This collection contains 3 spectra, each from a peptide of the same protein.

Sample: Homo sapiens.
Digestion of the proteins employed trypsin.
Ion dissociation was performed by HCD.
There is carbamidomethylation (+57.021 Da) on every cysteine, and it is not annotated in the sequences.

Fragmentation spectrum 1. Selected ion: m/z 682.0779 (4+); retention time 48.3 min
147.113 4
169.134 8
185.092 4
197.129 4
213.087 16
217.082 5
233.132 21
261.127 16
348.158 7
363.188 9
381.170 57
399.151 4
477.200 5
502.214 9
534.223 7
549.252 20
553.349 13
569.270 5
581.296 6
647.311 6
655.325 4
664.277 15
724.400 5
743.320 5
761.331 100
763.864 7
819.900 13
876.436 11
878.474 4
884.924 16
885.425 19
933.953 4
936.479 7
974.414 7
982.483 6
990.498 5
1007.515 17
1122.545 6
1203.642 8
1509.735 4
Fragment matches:
m/z 147.113: y1 +K
m/z 363.188: y3 +SE
m/z 549.252: y5 +GE
m/z 664.277: y6 +D
m/z 761.331: y7 +P
m/z 381.170: y7^2
m/z 819.900: y15^2
m/z 876.436: y16^2 +L
m/z 933.953: y17^2 +D
m/z 982.483: y18^2 +P
m/z 655.325: y18^3
m/z 261.127: b2 +M[Oxidation]I
m/z 348.158: b3 +S
m/z 477.200: b4 +E
m/z 534.223: b5 +G
m/z 647.311: b6 +L
m/z 974.414: b9 +DPD
m/z 884.924: b16^2
m/z 743.320: y7-H2O
m/z 197.129: b2-CH4SO
m/z 233.132: a2
m/z 185.092: int DP-CO
m/z 213.087: int DP
m/z 217.082: int SE
m/z 399.151: int PDGE
m/z 724.400: int PDLLER
m/z 885.425: b16^2 13C
Peptide candidates: {"M[Oxidation]ISEGLDPDLLERPDAPVPDGESEK": "99%"}

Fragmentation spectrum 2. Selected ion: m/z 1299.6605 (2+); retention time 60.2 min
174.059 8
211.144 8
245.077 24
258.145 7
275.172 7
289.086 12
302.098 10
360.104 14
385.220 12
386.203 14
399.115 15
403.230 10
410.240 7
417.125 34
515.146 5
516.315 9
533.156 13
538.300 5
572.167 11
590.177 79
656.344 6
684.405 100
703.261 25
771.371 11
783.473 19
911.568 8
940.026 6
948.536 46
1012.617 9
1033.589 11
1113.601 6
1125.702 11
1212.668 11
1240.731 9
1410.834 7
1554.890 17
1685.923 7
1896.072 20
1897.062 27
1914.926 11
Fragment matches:
m/z 275.172: y2 +QK
m/z 403.230: y3 +Q
m/z 516.315: y4 +I
m/z 684.405: y6 +PA
m/z 783.473: y7 +V
m/z 911.568: y8 +K
m/z 1012.617: y9 +T
m/z 1125.702: y10 +L
m/z 1240.731: y11 +D
m/z 1410.834: y13 +GI
m/z 1554.890: y15 +GS
m/z 1685.923: y16 +M
m/z 1896.072: y18 +PL
m/z 948.536: y18^2
m/z 1033.589: y20^2 +GL
m/z 174.059: b1 +[Acetyl]-M
m/z 289.086: b2 +D
m/z 533.156: b4 +ED
m/z 590.177: b5 +G
m/z 703.261: b6 +L
m/z 1914.926: b18
m/z 258.145: y2-NH3
m/z 385.220: y3-H2O
m/z 386.203: y3-NH3
m/z 940.026: y18-NH3^2
m/z 515.146: b4-H2O
m/z 572.167: b5-H2O
m/z 211.144: int LP
m/z 245.077: int DE
m/z 302.098: int EDG
m/z 360.104: int DED
m/z 410.240: int PAIQ
m/z 417.125: int DEDG
m/z 538.300: int PAIQQ
m/z 1897.062: y18 13C
Peptide candidates: {"[Acetyl]-MDEDGLPLMGSGIDLTKVPAIQQK": "99%"}

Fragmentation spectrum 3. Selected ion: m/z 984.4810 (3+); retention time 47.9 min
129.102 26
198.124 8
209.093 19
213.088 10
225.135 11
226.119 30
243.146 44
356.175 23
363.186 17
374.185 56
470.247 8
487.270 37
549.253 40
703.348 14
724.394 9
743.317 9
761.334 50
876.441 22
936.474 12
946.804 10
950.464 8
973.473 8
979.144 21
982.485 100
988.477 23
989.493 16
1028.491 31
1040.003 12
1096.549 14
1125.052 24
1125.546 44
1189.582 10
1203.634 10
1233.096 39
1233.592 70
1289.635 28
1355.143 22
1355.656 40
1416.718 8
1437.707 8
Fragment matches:
m/z 363.186: y3 +SEK
m/z 549.253: y5 +GE
m/z 761.334: y7 +PD
m/z 1028.491: y10 +APV
m/z 876.441: y16^2
m/z 982.485: y18^2 +PD
m/z 1040.003: y19^2 +D
m/z 1096.549: y20^2 +L
m/z 1125.052: y21^2 +G
m/z 1189.582: y22^2 +E
m/z 1233.096: y23^2 +S
m/z 1289.635: y24^2 +I
m/z 1355.143: y25^2 +M
m/z 243.146: b2 +NK
m/z 374.185: b3 +M
m/z 487.270: b4 +I
m/z 703.348: b6 +SE
m/z 988.477: b9 +GLD
m/z 129.102: y1-H2O
m/z 743.317: y7-H2O
m/z 973.473: y18-H2O^2
m/z 225.135: b2-H2O
m/z 226.119: b2-NH3
m/z 356.175: b3-H2O
m/z 470.247: b4-NH3
m/z 989.493: b18-NH3^2
m/z 213.088: int DP
m/z 1125.546: y21^2 13C
m/z 1233.592: y23^2 13C
m/z 1355.656: y25^2 13C
Peptide candidates: {"NKMISEGLDPDLLERPDAPVPDGESEK": "99%"}

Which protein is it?
WASH complex subunit 3 (WASHC3, Q9Y3C0).

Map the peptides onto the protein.
MDEDGLPLMGSGIDLTKVPAIQQK (1-24), NKMISEGLDPDLLERPDAPVPDGESEK (154-180), MISEGLDPDLLERPDAPVPDGESEK (156-180).

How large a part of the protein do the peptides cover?
The peptides include 51 of the 194 residues of the protein (26%).